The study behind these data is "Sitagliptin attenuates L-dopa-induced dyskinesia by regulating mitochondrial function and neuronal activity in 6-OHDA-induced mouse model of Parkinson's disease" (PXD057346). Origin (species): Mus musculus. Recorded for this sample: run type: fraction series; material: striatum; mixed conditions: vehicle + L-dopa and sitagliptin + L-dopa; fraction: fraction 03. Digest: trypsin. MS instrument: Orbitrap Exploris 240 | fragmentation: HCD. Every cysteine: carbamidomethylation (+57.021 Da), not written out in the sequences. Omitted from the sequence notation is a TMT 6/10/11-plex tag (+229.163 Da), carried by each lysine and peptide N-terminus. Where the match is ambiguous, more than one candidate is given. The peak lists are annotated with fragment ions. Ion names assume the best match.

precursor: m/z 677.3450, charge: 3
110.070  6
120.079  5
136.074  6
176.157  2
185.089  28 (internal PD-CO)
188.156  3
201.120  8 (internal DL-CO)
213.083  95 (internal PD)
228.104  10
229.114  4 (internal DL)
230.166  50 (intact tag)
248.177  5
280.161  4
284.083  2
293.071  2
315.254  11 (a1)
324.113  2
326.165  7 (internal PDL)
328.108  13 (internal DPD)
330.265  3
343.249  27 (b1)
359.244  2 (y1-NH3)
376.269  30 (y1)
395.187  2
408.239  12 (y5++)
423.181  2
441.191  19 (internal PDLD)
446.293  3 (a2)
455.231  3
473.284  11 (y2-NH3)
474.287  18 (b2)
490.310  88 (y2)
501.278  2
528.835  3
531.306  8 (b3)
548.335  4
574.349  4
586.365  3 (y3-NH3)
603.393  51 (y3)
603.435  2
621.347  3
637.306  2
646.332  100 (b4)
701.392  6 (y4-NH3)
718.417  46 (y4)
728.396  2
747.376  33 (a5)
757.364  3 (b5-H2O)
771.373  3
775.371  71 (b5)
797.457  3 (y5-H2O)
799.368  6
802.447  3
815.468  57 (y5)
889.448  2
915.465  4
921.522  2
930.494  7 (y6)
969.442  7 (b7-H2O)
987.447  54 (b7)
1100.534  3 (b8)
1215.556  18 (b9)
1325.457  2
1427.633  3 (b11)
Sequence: LMGDEPDLDPDINK
Estimated confidence: 99%
Mods: only the fixed ones | Chemical formula: C82[13C]8H146N18[15N]2O30S | Mass error: -15.3 ppm | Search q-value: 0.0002 | Protein: Ubiquitin carboxyl-terminal hydrolase 9X (Usp9x, P70398) | Organism: Mus musculus | Residues the ladder does not order: P6-D7